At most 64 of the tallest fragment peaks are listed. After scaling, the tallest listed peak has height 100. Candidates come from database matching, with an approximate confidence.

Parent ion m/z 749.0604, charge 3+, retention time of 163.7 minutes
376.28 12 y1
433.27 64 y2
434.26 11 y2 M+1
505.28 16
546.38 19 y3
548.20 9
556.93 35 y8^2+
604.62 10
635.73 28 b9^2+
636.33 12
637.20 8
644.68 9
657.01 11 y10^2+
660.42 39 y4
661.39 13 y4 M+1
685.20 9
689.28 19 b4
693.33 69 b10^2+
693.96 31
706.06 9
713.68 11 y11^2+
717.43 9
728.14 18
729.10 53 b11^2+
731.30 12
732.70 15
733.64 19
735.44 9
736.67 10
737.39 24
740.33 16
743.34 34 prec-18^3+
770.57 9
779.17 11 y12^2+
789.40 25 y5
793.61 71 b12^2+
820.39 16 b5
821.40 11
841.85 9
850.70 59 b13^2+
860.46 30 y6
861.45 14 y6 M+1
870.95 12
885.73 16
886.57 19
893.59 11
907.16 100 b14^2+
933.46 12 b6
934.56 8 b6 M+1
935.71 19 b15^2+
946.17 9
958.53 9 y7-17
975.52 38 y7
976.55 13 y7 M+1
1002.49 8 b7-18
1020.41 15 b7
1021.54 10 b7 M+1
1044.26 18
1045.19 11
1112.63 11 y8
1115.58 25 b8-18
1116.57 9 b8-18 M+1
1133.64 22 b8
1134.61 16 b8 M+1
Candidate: (+229.16)-C(+57.02)GIEMLSLHDAENLGK(+229.16) (confident, 99%)
Calculated monoisotopic mass: 2244.1648 Da
Mass error: -2.4 ppm
Matched intensity: 72%
Backbone bonds with an ion: 12 of 15
Species: Rattus norvegicus
Neutral mass: 2244.159 Da

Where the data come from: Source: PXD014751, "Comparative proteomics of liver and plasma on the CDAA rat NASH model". The sample derives from Rattus norvegicus. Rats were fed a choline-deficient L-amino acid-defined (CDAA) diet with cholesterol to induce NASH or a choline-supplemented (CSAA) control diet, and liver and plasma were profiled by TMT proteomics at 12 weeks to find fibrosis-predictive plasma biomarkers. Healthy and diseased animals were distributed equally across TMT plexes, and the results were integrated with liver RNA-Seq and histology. Sample details: strain: Han Wistar (RjHan:WI); time: 12 weeks on diet; diet: CDAA and CSAA animals mixed in one TMT plex. Proteolysis was carried out with trypsin. MS2 spectra: CID, acquired on Orbitrap Fusion Lumos. MS2 resolution: low (0.5 m/z tolerance).